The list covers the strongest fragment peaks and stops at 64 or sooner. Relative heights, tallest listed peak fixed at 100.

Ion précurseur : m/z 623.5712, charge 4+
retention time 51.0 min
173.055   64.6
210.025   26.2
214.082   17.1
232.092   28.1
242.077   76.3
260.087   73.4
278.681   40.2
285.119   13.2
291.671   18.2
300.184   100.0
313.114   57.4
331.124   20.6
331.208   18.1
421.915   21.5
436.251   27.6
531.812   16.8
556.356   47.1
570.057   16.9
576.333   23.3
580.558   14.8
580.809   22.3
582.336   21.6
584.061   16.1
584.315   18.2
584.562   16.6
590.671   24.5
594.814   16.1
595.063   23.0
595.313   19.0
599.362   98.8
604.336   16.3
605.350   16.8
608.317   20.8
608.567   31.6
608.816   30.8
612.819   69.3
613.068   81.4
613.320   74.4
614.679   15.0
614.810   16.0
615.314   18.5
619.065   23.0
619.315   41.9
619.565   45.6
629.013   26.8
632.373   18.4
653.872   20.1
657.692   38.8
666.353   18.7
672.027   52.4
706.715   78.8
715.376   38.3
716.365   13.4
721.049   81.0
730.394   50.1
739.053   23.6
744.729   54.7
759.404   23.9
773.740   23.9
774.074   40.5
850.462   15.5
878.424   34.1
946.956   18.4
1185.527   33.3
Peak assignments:
- b2, 173.06
- a3, 232.09
- b3-H2O, 242.08
- b3, 260.09
- y5-NH3^2+, 291.67
- y5^2+, 300.18
- b4-H2O, 313.11
- b4, 331.12
- y3, 331.21
- y11^3+, 436.25
- y9^2+, 531.81
- y20^4+, 580.56
- y20^4+ isotope, 580.81
- y5-NH3, 582.34
- y15^3+, 590.67
- y21^4+, 594.81
- y21^4+ isotope, 595.06
- y21^4+ 2nd isotope, 595.31
- y5, 599.36
- y10^2+, 605.35
- p-H2O^4+, 619.07
- p-NH3^4+, 619.32
- p-NH3^4+ isotope, 619.57
- y16^3+, 629.01
- y11^2+, 653.87
- y17^3+, 672.03
- y18^3+, 721.05
- y19^3+, 744.73
- y20^3+, 773.74
- y20^3+ isotope, 774.07
- y7, 850.46
- b16^2+, 878.42
- b17^2+, 946.96
- b11, 1185.53
First choice: DGSAFEDGLRHPFIVNHPK(+43.01)VGR
Match probability: 85%
Modified residues: carbamylation on K19; Formula: C110H167N35O32; Calculated mass: 2490.2516 Da; Precursor mass error: +1.6 ppm; Share of listed intensity explained: 58%; Backbone bonds with an ion: 14 of 21; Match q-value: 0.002; Protein: Double-stranded RNA-specific adenosine deaminase (ADAR, P55265); Protein positions: 1087-1108; Residues whose order the peaks leave open: G8-H11, I14-V15, P18-K19, V20-R22

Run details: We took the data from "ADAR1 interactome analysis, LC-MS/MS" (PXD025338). The sample material stems from Homo sapiens. The sample: strain: HEK-293T; material: cells. The proteins had been digested by trypsin. Which instrument and fragmentation? Q Exactive and HCD.